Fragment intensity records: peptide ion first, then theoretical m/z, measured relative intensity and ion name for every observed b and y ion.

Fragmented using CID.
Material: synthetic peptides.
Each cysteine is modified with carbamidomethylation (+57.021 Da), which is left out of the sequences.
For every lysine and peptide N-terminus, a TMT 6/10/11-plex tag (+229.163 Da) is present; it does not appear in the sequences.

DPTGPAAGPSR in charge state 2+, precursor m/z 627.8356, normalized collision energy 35
345.197 Th / 71 [b1], 359.204 Th / 1 [y3]
416.225 Th / 4 [y4], 455.741 Th / 2 [y10^2]
487.262 Th / 3 [y5], 543.298 Th / 3 [b3]
600.319 Th / 8 [b4], 655.352 Th / 5 [y7]
712.374 Th / 6 [y8], 768.409 Th / 8 [b6]
813.421 Th / 3 [y9], 839.446 Th / 13 [b7]
896.468 Th / 9 [b8], 910.474 Th / 100 [y10]
1080.552 Th / 5 [b10]

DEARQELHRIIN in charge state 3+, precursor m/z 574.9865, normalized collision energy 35
246.145 Th / 1 [y2], 345.197 Th / 34 [b1]
351.193 Th / 22 [b4^2], 415.222 Th / 7 [b5^2]
447.761 Th / 4 [y7^2], 474.240 Th / 78 [b2]
479.743 Th / 29 [b6^2], 511.791 Th / 2 [y8^2]
515.330 Th / 2 [y4], 545.277 Th / 100 [b3]
589.841 Th / 1 [y9^2], 604.815 Th / 12 [b8^2]
625.360 Th / 91 [y10^2], 652.389 Th / 16 [y5]
682.865 Th / 6 [b9^2], 689.881 Th / 15 [y11^2]
701.378 Th / 2 [b4], 739.407 Th / 8 [b10^2]
765.473 Th / 12 [y6], 795.949 Th / 2 [b11^2]
894.516 Th / 2 [y7], 1022.574 Th / 4 [y8]

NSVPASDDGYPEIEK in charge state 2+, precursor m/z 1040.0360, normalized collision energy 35
344.213 Th / 7 [b1], 376.276 Th / 9 [y1]
431.245 Th / 24 [b2], 505.318 Th / 7 [y2]
530.314 Th / 45 [b3], 618.402 Th / 14 [y3]
627.366 Th / 1 [b4], 698.403 Th / 6 [b5]
747.445 Th / 1 [y4], 775.383 Th / 3 [y12^2]
785.435 Th / 4 [b6], 844.498 Th / 60 [y5]
900.462 Th / 31 [b7], 1007.561 Th / 8 [y6]
1015.489 Th / 61 [b8], 1064.583 Th / 85 [y7]
1072.511 Th / 4 [b9], 1179.609 Th / 35 [y8]
1235.574 Th / 28 [b10], 1294.636 Th / 6 [y9]
1381.668 Th / 11 [y10], 1452.706 Th / 4 [y11]
1461.670 Th / 7 [b12], 1549.758 Th / 100 [y12]
1574.754 Th / 4 [b13], 1648.827 Th / 4 [y13]
1703.796 Th / 8 [b14], 1735.859 Th / 3 [y14]

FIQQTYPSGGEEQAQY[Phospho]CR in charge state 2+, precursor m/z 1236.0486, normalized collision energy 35
377.239 Th / 8 [b1], 490.323 Th / 19 [b2]
578.179 Th / 7 [y3], 618.381 Th / 23 [b3]
706.238 Th / 4 [y4], 731.277 Th / 2 [y12^2]
746.440 Th / 28 [b4], 777.275 Th / 13 [y5]
812.809 Th / 1 [y13^2], 847.488 Th / 39 [b5]
905.334 Th / 3 [y6], 991.391 Th / 4 [y16^2]
1010.551 Th / 88 [b6], 1034.376 Th / 5 [y7]
1047.933 Th / 2 [y17^2], 1107.604 Th / 4 [b7]
1163.419 Th / 9 [y8], 1194.636 Th / 16 [b8]
1220.440 Th / 6 [y9], 1251.657 Th / 6 [b9]
1277.462 Th / 19 [y10], 1308.679 Th / 5 [b10]
1364.494 Th / 31 [y11], 1437.721 Th / 17 [b11]
1461.546 Th / 100 [y12], 1566.764 Th / 17 [b12]
1624.610 Th / 16 [y13], 1694.822 Th / 11 [b13]
1725.657 Th / 16 [y14], 1765.859 Th / 5 [b14]
1893.918 Th / 8 [b15]